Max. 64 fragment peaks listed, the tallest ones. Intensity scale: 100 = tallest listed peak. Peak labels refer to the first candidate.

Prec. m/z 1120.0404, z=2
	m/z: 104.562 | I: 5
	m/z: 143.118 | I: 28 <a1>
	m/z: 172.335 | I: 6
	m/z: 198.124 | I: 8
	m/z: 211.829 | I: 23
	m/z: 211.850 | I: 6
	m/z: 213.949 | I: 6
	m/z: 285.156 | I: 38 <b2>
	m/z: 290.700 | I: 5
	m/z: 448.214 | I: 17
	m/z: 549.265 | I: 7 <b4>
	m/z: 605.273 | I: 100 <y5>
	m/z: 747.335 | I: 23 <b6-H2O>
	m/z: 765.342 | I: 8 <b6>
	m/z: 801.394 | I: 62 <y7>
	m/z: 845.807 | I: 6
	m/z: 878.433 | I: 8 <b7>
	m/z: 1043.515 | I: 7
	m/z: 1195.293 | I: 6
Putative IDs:
1) (cam)-LNYTSELAFENVPVPC(cam)SNK	40%
Neutral mass: 2238.066 Da

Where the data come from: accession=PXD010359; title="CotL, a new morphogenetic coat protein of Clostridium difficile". Derived from Clostridioides difficile 630. The digest was prepared with trypsin. How were the spectra acquired? On Q Exactive HF, using HCD.